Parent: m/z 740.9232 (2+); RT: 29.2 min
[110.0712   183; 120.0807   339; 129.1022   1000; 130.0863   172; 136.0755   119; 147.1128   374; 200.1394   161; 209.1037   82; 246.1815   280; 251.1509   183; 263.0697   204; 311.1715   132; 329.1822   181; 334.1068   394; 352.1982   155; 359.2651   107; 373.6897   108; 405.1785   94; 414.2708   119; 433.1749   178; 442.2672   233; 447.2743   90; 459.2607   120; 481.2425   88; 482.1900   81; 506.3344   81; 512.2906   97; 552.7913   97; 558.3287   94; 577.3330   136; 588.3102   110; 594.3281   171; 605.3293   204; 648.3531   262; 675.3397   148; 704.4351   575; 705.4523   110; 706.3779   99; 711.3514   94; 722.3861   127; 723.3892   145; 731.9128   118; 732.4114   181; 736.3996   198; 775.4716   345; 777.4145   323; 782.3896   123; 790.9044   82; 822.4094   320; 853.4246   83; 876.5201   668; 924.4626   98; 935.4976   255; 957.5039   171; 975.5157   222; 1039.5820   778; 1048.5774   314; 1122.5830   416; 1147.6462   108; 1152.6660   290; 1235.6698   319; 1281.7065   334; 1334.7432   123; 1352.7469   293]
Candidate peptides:
  KAELYTAPTFLVK (prob. 99%)
PTMs: none
Elemental formula: C71H113N15O19
Theoretical neutral mass: 1479.8337 Da
Matched intensity: 66%
Cleavages seen: 11 of 12
Observed mass: 1479.832 Da
Residues the ladder does not order: P8-T9
Peak labels:
[110.0712   183 [n/a]; 120.0807   339 [immonium F]; 129.1022   1000 [y1-H2O]; 130.0863   172 [y1-NH3]; 136.0755   119 [immonium Y]; 147.1128   374 [y1]; 200.1394   161 [b2]; 209.1037   82 [n/a]; 246.1815   280 [y2]; 251.1509   183 [n/a]; 263.0697   204 [n/a]; 311.1715   132 [b3-H2O]; 329.1822   181 [b3]; 334.1068   394 [n/a]; 352.1982   155 [n/a]; 359.2651   107 [y3]; 373.6897   108 [n/a]; 405.1785   94 [n/a]; 414.2708   119 [a4]; 433.1749   178 [n/a]; 442.2672   233 [b4]; 447.2743   90 [n/a]; 459.2607   120 [PTFL internal]; 481.2425   88 [n/a]; 482.1900   81 [n/a]; 506.3344   81 [y4]; 512.2906   97 [n/a]; 552.7913   97 [b10-H2O++]; 558.3287   94 [PTFLV internal]; 577.3330   136 [a5]; 588.3102   110 [n/a]; 594.3281   171 [n/a]; 605.3293   204 [b5]; 648.3531   262 [n/a]; 675.3397   148 [n/a]; 704.4351   575 [y6]; 705.4523   110 [n/a]; 706.3779   99 [b6]; 711.3514   94 [n/a]; 722.3861   127 [n/a]; 723.3892   145 [n/a]; 731.9128   118 [p-H2O++]; 732.4114   181 [p-NH3++]; 736.3996   198 [n/a]; 775.4716   345 [y7]; 777.4145   323 [b7]; 782.3896   123 [n/a]; 790.9044   82 [n/a]; 822.4094   320 [n/a]; 853.4246   83 [n/a]; 876.5201   668 [y8]; 924.4626   98 [n/a]; 935.4976   255 [n/a]; 957.5039   171 [b9-H2O]; 975.5157   222 [b9]; 1039.5820   778 [y9]; 1048.5774   314 [n/a]; 1122.5830   416 [b10]; 1147.6462   108 [n/a]; 1152.6660   290 [y10]; 1235.6698   319 [b11]; 1281.7065   334 [y11]; 1334.7432   123 [b12]; 1352.7469   293 [y12]]
Looks chimeric with: M(ox)DAVLLFSGQGAQK (2+), giving b2 263.0697, b3 334.1068, b4 433.1749, y6 588.3102, y7 675.3397, y8 822.4094, y9 935.4976, y10 1048.5774, y11 1147.6462

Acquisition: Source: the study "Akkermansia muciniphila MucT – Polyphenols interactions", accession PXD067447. Biological source: Akkermansia muciniphila ATCC BAA-835. Recorded for this sample: strain: MucT (ATCC BAA-835); material: cells; medium: basal medium; treatment: vehicle control; time: 12 h. Enzymatic digestion was performed using trypsin. Mass spectrometer: Orbitrap Exploris 480. Fragmentation method: HCD.